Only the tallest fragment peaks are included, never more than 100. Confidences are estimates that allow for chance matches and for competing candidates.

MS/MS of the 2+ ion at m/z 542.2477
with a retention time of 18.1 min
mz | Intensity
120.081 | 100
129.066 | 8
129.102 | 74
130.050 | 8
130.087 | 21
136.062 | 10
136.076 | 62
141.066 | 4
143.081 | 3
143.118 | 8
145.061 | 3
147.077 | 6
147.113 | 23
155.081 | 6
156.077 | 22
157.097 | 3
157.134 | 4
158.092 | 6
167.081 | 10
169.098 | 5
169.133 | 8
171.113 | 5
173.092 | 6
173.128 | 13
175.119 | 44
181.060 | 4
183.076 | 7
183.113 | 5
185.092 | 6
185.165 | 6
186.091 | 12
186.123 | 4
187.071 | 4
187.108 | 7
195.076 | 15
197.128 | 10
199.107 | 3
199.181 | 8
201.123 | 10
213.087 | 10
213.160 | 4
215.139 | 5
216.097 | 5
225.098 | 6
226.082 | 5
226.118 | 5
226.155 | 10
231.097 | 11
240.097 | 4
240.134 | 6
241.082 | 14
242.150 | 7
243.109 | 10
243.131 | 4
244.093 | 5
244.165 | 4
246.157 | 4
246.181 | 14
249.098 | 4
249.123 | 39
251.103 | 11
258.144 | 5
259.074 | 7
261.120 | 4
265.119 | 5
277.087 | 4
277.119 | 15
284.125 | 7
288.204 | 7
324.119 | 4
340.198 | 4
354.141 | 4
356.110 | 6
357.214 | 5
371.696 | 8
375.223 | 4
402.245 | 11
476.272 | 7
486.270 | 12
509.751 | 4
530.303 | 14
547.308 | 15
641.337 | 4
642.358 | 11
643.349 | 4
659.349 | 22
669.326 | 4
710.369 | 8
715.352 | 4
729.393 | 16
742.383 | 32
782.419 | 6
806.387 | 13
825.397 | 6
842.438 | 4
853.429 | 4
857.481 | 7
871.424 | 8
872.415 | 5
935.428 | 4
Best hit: EEDYATEVK [high]
Mods: none
Formula: C46H70N10O20
Calculated mass: 1082.4768 Da
Bond coverage: 7 of 8
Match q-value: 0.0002
Protein: Protein disulfide-isomerase A4 (Pdia4, P08003)
Location: 448-456
Taxon: Mus musculus
Order not shown by the fragments: none
Interpreted peaks: y1-H2O (129.102), Y immonium (136.076), y1 (147.113), y1-NH3 (130.087), y5 (547.308), y2 (246.181), b2-H2O (241.082), a2 (231.097), y6 (710.369), y4 (476.272), y7 (825.397), b3-H2O (356.110), y3-H2O (357.214), y3 (375.223)

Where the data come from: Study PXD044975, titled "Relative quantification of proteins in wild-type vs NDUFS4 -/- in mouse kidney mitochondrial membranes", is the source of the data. The sample was sourced from Mus musculus. Experimental condition: material: kidney mitochondrial membranes; genotype: wild type; health: healthy; time: age 4-5 weeks. Enzyme: trypsin. Run on Q Exactive HF, fragmented with HCD.